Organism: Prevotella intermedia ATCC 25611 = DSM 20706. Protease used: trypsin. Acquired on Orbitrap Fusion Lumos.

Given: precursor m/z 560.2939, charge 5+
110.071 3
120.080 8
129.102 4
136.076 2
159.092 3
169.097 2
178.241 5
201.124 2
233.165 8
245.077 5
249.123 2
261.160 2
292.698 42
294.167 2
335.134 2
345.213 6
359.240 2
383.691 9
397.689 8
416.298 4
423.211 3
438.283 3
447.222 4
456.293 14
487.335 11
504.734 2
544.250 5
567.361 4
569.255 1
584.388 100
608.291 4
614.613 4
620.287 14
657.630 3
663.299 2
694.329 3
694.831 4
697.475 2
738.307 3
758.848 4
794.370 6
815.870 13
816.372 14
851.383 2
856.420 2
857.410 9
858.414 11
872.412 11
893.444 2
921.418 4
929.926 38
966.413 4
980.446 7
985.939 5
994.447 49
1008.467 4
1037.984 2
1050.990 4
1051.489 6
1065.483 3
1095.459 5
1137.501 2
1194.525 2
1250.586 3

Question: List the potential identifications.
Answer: RHEQGWVDELHENLDELIPAIRK - 99%

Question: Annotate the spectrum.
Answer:
y3 +IRK	416.298
y4 +A	487.335
y5 +P	584.388
y5^2	292.698
y6 +I	697.475
y6^3	233.165
b2 +RH	294.167
b3 +E	423.211
b5 +QG	608.291
b6 +W	794.370
b6^2	397.689
b7 +V	893.444
b7^2	447.222
b8 +D	1008.467
b8^2	504.734
b9 +E	1137.501
b9^2	569.255
b10 +L	1250.586
b11^2 +H	694.329
b12^2 +E	758.848
b13^2 +N	815.870
b13^3	544.250
b14^2 +L	872.412
b15^2 +D	929.926
b15^3	620.287
b16^2 +E	994.447
b16^3	663.299
b17^2 +L	1050.990
y1-H2O	129.102
y5-NH3	567.361
b15-NH3^2	921.418
b16-NH3^2	985.939
int. PA	169.097
int. DE	245.077
int. PAIR	438.283
imm(H)	110.071
imm(W)	159.092
b11^2 iso1	694.831
b13^2 iso1	816.372
b17^2 iso1	1051.489

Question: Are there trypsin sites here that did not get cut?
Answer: 2: after R1 and R22.